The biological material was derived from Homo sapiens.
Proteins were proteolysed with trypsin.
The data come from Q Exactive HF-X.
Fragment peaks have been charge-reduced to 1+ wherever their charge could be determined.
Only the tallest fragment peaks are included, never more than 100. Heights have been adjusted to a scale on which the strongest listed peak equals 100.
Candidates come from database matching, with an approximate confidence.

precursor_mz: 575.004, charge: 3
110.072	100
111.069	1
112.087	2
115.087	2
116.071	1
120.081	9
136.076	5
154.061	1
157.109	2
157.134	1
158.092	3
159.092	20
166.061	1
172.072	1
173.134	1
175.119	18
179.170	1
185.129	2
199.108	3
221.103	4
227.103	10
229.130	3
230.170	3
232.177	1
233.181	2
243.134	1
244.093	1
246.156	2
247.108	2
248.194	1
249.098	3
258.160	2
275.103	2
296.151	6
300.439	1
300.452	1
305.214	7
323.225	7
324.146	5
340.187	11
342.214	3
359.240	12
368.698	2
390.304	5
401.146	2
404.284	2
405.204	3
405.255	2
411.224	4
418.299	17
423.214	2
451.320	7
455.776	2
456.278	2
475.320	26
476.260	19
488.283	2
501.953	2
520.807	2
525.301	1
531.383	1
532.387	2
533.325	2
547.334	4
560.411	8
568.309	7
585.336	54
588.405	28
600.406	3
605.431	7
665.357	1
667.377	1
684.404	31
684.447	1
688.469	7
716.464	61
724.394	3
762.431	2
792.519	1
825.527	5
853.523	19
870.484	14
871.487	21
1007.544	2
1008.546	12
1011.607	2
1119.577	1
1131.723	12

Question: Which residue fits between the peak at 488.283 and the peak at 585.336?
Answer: Gap of 97.053 observed, consistent with residue mass 97.053 for proline (P).

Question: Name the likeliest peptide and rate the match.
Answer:
  [TMTpro]-LGLQHWVPELAR - 0.99

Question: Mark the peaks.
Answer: 110.072 [immonium H], 716.464 [b4], 585.336 [y5], 684.404 [y6], 588.405 [b3], 475.320 [b2], 159.092 [immonium W], 853.523 [b5], 175.119 [y1], 418.299 [b1], 870.484 [y7], 359.240 [y3], 340.187 [internal PEL], 227.103 [internal PE], 560.411 [a3], 688.469 [a4], 568.309 [y9 2+], 305.214 [intact tag], 296.151 [internal HW-CO], 390.304 [a1], 324.146 [internal HW], 825.527 [a5], 411.224 [internal PELA], 158.092 [y1-NH3], 199.108 [internal PE-CO], 229.130 [y2-NH3], 342.214 [y3-NH3], 423.214 [internal HWV], 1007.544 [y8], 112.087 [immonium R-NH3], 246.156 [y2], 185.129 [internal LA], 157.109 [y1-H2O], 488.283 [y4], 667.377 [y6-NH3], 243.134 [internal EL], 157.134 [internal LA-CO]

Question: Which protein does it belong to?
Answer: Lactadherin (MFGE8, Q08431), residues 96 to 107.

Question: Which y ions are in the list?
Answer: y1, y2, y3, y4, y5, y6, y7, y8 and y9.

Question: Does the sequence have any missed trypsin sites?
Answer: No, none.